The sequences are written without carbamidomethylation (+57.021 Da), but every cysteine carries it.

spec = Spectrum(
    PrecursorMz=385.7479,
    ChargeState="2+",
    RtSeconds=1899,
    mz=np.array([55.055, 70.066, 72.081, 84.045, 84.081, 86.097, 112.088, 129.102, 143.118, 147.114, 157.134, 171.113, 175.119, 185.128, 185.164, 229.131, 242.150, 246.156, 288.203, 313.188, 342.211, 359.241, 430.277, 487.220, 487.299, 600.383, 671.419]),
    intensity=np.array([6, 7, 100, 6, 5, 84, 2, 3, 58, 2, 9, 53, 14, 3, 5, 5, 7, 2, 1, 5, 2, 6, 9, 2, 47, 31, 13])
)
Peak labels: {"175.119": "y(1) +R", "246.156": "y(2) +A", "359.241": "y(3) +I", "430.277": "y(4) +A", "487.299": "y(5) +G", "600.383": "y(6) +L", "671.419": "y(7) +A", "171.113": "b(2) +VA", "229.131": "y(2)-17", "342.211": "y(3)-17", "143.118": "a(2)", "157.134": "internal AL-28", "185.128": "internal AL", "242.150": "internal ALG", "313.188": "internal ALGA", "72.081": "imm(V)", "86.097": "imm(L/I)", "112.088": "imm(R-17)"}
Interpretation: VALGAIAR, firm, 99%
Chemical formula: C34H63N11O9; Explained intensity: 92%; Bond coverage: 7 of 7; Neutral mass: 769.481 Da; Order not fixed by the main ion series: none

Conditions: The sample is from Microbacterium sp. Sample details: strain: HG3. Protein digestion was performed with trypsin. Instrument | Q Exactive HF.